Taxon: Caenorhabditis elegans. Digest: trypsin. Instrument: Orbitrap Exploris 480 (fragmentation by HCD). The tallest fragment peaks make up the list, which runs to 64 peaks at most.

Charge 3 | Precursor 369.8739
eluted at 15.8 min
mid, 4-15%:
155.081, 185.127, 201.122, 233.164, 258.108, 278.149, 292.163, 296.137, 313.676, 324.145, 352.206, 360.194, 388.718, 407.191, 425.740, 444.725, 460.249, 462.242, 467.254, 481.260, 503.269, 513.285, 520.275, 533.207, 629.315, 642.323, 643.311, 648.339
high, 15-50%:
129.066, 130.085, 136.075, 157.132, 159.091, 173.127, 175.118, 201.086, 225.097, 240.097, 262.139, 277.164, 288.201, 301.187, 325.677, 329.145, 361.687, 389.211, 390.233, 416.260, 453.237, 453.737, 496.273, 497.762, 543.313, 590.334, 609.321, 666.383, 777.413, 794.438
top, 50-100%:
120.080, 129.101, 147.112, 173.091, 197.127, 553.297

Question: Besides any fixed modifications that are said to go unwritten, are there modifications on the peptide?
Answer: None to report.

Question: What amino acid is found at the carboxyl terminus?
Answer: Lysine (K)

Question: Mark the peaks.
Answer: y1-H2O = 129.10 | y1-NH3 = 130.09 | immonium Y = 136.08 | y1 = 147.11 | a2 = 157.13 | b2 = 185.13 | y2 = 262.14 | internal AEQ = 329.15 | y6-H2O^2 = 388.72 | y6-NH3^2 = 389.21 | y3 = 390.23 | internal YKD = 407.19 | y7-H2O^2 = 453.24 | y7-H2O^2+i = 453.74 | y7^2 = 462.24 | y8^2 = 497.76 | internal IYKD = 520.28 | y4 = 553.30 | y5 = 666.38 | y6-NH3 = 777.41 | y6 = 794.44

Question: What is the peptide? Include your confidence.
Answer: IAEQIYKDK 99%

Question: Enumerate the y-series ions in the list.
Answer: y1, y2, y3, y4, y5, y6, y7 and y8.